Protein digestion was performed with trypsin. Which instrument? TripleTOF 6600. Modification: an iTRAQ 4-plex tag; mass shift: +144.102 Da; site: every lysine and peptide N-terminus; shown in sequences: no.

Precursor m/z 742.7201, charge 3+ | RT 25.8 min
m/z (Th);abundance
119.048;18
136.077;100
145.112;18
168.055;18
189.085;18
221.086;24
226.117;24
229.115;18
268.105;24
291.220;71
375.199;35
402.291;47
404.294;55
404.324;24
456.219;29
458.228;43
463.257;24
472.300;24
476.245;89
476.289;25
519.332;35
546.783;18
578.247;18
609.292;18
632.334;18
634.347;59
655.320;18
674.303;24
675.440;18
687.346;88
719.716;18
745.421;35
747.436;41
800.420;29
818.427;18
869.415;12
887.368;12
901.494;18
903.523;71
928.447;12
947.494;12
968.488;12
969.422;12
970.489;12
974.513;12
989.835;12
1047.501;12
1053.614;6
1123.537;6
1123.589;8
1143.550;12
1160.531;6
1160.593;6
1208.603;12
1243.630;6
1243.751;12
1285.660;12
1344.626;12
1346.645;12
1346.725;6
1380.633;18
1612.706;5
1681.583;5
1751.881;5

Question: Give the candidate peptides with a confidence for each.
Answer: TETPNLSTDGYGVIDDIK
ID confidence: confident
Lower-ranked matches: none close

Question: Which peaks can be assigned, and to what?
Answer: imm Y (136.077), tag ion (145.112), internal ST (189.085), internal ID (229.115), y1 (291.220), b2 (375.199), y2 (404.294), b3-H2O (458.228), b3 (476.245), y3 (519.332), y4 (634.347), b5 (687.346), y5 (747.436), b6 (800.420), y14-H2O++ (818.427), y7 (903.523), b8-H2O (970.489), y9 (1123.589), b10-NH3 (1143.550), b10 (1160.531), b12 (1380.633)

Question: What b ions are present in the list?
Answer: b2, b3, b5, b6, b10 and b12.